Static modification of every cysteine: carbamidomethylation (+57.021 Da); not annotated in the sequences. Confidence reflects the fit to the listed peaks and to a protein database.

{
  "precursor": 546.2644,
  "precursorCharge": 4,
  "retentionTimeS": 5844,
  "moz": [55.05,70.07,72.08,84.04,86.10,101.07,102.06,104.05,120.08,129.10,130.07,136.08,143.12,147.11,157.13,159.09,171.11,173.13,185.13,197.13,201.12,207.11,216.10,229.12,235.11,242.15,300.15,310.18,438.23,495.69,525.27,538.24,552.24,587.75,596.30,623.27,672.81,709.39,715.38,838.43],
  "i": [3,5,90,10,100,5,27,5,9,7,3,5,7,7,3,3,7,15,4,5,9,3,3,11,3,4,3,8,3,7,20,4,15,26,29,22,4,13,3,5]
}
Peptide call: GHNHGEDWGLAAVELASQYK, probability 99%
Modifications: none
Elemental formula: C96H140N28O31
Error: +2.1 ppm
Intensity explained: 89%
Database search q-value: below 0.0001
Protein: 6,7-dimethyl-8-ribityllumazine synthase (CNAG_05712, J9VTV6)
Residues: 195-214
Organism: Cryptococcus neoformans
Ions assigned:
86.10,imm. L/I
72.08,imm. V
596.30,y5
102.06,imm. E
587.75,b11++
623.27,b12++
525.27,y4
552.24,b10++
709.39,y6
229.12,int. VE
84.04,imm. E-H2O
201.12,int. VE-CO
310.18,y2
143.12,int. GL-CO
171.11,int. GL
129.10,y1-H2O
147.11,y1
495.69,b9++
101.07,imm. Q
838.43,y7
136.08,imm. Y
185.13,int. LA
242.15,int. GLA
672.81,b13++
438.23,y3
216.10,int. SQ
157.13,int. LA-CO
159.09,imm. W
300.15,int. AVE

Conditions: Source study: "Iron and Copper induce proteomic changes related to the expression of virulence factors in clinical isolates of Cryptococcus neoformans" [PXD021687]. The sample was sourced from Cryptococcus neoformans VNI. Experimental condition: strain: clinical isolate 2807 (VNI); material: cytoplasmic protein extract of yeast cells; medium: minimal medium. Proteolysis was carried out with trypsin. The experiment used Q Exactive HF as its mass spectrometer.